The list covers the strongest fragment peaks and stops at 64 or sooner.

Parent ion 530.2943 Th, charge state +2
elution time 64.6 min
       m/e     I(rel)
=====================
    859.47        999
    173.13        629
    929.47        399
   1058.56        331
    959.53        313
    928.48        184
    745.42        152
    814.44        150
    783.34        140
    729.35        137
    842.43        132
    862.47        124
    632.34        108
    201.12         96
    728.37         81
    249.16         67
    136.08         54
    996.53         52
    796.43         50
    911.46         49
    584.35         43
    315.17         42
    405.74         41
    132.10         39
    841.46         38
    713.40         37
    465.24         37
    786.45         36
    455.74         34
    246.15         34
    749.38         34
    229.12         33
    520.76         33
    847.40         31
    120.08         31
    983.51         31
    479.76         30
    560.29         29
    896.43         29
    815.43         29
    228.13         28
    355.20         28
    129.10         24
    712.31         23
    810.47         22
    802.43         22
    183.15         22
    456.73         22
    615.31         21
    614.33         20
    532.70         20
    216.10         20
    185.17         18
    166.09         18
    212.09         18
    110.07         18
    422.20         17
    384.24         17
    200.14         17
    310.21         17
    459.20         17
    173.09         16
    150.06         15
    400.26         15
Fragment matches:
ion	m/z
y1	132.10
a2	173.13
b2	201.12
internal-TN	216.10
y2-H2O	228.13
y2-NH3	229.12
y2	246.15
b3	315.17
internal-NLR	384.24
b8-H2O^2+	455.74
y4-NH3	459.20
b5	584.35
y5-H2O	614.33
y5-NH3	615.31
y5	632.34
b6	713.40
y6	745.42
a7	786.45
b7-H2O	796.43
b7	814.44
y7-H2O	841.46
y7-NH3	842.43
y7	859.47
b8-NH3	911.46
b8	928.48
Rank 1: SLNLRETNL (0.99)
Calculated mass: 1058.5720 Da; Precursor mass error: +1.9 ppm; Explained intensity: 56%; Bonds covered: 7 of 8; Protein match: Vimentin (VIM, P08670); Location: 420-428; Order not shown by the fragments: S1-L2

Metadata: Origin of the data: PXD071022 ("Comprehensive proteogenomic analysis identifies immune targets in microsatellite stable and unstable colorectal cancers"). Organism: Homo sapiens. Sample details: material: primary tumor tissue (colon); clinical group: colorectal signet ring cell carcinoma; extract: HLA class I peptides (W6/32 immunoprecipitation). The peptides were measured without protease digestion. For these measurements the instrument was Orbitrap Ascend.